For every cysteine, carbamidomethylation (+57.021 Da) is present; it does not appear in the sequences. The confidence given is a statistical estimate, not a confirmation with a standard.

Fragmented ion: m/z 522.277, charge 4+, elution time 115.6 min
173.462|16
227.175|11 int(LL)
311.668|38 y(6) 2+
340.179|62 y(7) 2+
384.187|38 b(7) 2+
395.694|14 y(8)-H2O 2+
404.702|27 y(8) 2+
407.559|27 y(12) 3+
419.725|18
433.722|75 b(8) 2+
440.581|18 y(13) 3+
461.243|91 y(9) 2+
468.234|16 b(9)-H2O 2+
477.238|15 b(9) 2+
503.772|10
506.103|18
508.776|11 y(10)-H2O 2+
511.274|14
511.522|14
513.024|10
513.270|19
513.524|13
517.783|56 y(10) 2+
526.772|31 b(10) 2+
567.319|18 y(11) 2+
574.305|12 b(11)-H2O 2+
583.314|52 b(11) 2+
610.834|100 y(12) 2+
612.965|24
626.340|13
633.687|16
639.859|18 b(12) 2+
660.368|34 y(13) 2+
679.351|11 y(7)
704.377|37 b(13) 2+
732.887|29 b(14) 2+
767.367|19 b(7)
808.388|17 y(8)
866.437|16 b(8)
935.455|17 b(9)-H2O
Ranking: {"N[Ammonia-loss]SDRTPLVSVLLEGPPHSGK": 0.35, "something else": 0.65}
Measured neutral mass: 2085.079 Da

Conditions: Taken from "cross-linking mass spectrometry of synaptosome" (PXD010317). The sample under study is from Mus musculus. Sample conditions: run type: fraction series; strain: C57BL/6; material: hippocampus; extract: synaptosome fraction; treatment: DSSO cross-linking; fraction: SCX fraction 17. Enzymatic digestion was performed using trypsin. The fragmentation method was CID, and the measurements were made on LTQ Orbitrap Elite.